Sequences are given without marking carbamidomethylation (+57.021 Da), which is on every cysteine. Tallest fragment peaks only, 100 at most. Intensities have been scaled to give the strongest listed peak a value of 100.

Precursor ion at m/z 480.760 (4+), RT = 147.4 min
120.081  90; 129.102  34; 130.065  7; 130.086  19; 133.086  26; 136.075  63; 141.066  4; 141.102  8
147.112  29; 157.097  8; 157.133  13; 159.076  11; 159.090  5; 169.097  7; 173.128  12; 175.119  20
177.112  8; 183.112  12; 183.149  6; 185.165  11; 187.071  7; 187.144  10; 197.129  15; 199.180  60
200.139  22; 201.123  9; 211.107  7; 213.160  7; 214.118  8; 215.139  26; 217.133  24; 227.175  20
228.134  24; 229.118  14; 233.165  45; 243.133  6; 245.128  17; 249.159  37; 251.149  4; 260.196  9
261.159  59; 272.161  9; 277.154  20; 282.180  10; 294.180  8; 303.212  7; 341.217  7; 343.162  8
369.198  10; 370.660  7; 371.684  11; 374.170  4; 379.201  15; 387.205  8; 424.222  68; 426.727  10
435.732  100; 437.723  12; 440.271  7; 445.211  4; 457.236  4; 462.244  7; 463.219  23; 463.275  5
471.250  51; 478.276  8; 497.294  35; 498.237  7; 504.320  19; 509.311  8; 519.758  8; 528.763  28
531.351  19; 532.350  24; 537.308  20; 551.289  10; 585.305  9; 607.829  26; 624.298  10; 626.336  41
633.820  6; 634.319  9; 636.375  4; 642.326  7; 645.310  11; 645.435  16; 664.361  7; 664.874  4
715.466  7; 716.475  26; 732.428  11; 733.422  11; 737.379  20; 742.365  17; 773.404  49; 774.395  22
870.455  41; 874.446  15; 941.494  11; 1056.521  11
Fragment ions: 120.081 -> F immonium; 129.102 -> y1-18; 130.086 -> y1-17; 136.075 -> Y immonium; 141.102 -> AP-28 internal; 147.112 -> y1; 159.076 -> DA-28 internal; 169.097 -> AP internal; 185.165 -> IV-28 internal; 187.071 -> DA internal; 200.139 -> NL-28 internal; 201.123 -> LD-28 internal; 213.160 -> IV internal; 214.118 -> VN internal; 217.133 -> PF-28 internal; 228.134 -> NL internal; 229.118 -> LD internal; 233.165 -> a2; 245.128 -> PF internal; 249.159 -> LY-28 internal; 261.159 -> b2; 277.154 -> LY internal; 303.212 -> y2; 343.162 -> NLD internal; 374.170 -> PFE internal; 387.205 -> y6^2; 424.222 -> b3; 426.727 -> y7-18^2; 435.732 -> y7^2; 440.271 -> y3; 462.244 -> y8-18^2; 471.250 -> y8^2; 497.294 -> y4; 509.311 -> a4; 519.758 -> y9-18^2; 528.763 -> y9^2; 537.308 -> b4; 585.305 -> y10^2; 626.336 -> y5; 636.375 -> b5; 642.326 -> y11^2; 773.404 -> y6; 870.455 -> y7; 941.494 -> y8; 1056.521 -> y9
Proposed peptide: FLYIVNLDAPFEGHRK via the M+1 peak
Match probability: 0.90
Alternative assignments: none
Modified residues: none
Elemental formula: C91H135N23O23
Calculated mass: 1918.0101 Da
Backbone bonds with an ion: 14 of 15
Neutral mass: 1919.011 Da (M+1 peak)
Order not fixed by the main ion series: F1-L2

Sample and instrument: Sample organism: Homo sapiens. Sample details: run type: fraction series; strain: HEK293; material: cells; dose: 250 µg peptide; fraction: 06. Proteolysis was carried out with trypsin. Dissociation method: HCD.